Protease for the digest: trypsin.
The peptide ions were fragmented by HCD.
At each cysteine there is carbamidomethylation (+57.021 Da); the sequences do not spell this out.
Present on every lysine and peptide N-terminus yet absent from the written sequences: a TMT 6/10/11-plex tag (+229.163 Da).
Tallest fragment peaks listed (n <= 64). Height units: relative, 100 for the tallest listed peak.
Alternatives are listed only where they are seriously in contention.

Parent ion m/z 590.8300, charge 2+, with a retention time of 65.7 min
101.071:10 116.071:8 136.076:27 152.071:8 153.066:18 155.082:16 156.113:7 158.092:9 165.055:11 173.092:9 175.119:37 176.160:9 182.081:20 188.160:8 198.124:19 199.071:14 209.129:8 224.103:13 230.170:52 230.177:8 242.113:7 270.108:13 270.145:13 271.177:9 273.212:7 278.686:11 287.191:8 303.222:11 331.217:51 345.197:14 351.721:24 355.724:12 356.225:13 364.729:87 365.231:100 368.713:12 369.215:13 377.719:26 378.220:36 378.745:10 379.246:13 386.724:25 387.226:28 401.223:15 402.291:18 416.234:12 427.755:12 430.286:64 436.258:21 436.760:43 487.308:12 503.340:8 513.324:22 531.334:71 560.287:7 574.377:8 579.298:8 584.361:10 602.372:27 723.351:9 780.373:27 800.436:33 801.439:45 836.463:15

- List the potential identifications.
  DAYSGGIIR (99%)

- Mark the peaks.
  136.08 -> Imm-Y, 158.09 -> y1-17, 175.12 -> y1, 230.17 -> tag ion, 271.18 -> y2-17, 345.20 -> b1, 416.23 -> b2, 579.30 -> b3, 723.35 -> b5, 780.37 -> b6, 836.46 -> y8

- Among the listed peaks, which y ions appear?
  y1 and y8.